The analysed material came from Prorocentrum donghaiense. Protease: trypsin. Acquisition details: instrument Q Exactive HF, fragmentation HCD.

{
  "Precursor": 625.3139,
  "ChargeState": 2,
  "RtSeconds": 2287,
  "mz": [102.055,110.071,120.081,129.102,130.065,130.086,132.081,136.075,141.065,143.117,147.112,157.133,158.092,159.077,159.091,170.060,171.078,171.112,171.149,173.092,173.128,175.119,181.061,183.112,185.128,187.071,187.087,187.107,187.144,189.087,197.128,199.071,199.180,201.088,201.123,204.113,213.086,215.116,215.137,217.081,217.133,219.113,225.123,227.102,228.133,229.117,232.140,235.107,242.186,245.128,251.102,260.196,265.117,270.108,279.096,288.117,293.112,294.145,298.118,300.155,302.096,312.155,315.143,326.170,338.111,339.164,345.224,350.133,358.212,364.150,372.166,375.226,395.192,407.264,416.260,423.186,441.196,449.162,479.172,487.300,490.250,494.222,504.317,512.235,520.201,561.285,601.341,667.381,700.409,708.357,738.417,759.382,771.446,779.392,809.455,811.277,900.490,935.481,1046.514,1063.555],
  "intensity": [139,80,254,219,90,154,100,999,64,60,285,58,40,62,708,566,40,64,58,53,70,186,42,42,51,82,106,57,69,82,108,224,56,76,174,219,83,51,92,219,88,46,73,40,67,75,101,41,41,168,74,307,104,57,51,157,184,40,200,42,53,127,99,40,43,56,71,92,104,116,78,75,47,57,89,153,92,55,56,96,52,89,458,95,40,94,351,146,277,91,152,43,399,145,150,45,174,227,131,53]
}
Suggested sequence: WQGVAFADDLK 99%
Mods: none; Calculated monoisotopic mass: 1248.6139 Da; Error: -0.5 ppm; Bond coverage: 9 of 10; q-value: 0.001; Protein: Ubiquitin-like domain-containing protein (PCOR1329_LOCUS11621, A0ABN9QIR4); Location: 56-66; Observed mass: 1248.613 Da; Order taken from the database: W1-Q2
Fragment annotation: imm. F 120.081 | y1-H2O 129.102 | y1-NH3 130.086 | y1 147.112 | imm. W 159.091 | GVA internal 228.133 | y2-H2O 242.186 | y2 260.196 | b2-NH3 298.118 | ADD internal 302.096 | b2 315.143 | b3 372.166 | y3 375.226 | y4 490.250 | y5 561.285 | y6 708.357 | y7 779.392 | y9 935.481 | y10-NH3 1046.514